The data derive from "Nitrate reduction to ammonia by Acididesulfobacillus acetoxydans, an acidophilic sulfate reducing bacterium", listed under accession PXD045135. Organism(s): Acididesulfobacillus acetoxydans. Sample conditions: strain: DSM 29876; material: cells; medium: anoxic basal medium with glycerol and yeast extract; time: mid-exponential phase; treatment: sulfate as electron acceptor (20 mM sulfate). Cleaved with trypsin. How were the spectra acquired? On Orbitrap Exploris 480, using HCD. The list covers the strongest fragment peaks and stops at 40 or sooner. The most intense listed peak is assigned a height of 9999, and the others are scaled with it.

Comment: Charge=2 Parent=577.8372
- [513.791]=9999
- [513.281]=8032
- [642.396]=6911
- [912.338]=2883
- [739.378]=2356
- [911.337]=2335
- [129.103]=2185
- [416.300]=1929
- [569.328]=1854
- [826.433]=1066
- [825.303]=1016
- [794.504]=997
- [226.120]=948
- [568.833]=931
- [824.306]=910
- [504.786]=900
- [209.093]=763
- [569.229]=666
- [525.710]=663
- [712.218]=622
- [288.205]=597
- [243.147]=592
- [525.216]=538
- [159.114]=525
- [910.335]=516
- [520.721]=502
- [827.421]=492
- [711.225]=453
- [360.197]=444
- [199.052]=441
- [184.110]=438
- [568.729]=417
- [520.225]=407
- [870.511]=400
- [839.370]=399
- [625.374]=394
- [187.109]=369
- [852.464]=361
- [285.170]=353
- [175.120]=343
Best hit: AGRLDPELRK
Assignment confidence: 99%
Could also be: nothing close
Monoisotopic mass: 1153.6568 Da
Matched intensity: 47%
Bond coverage: 5 of 9
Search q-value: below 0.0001
Neutral mass: 1153.660 Da
Order not fixed by the main ion series: A1-R3, L4-D5, P6-E7
Marked peaks: 129.103: y1-H2O, 285.170: b3, 416.300: y3, 504.786: b9^2, 513.281: b5, 568.833: precursor-H2O^2, 569.328: precursor-NH3^2, 625.374: y5-NH3, 642.396: y5, 739.378: b7, 852.464: b8, 870.511: y7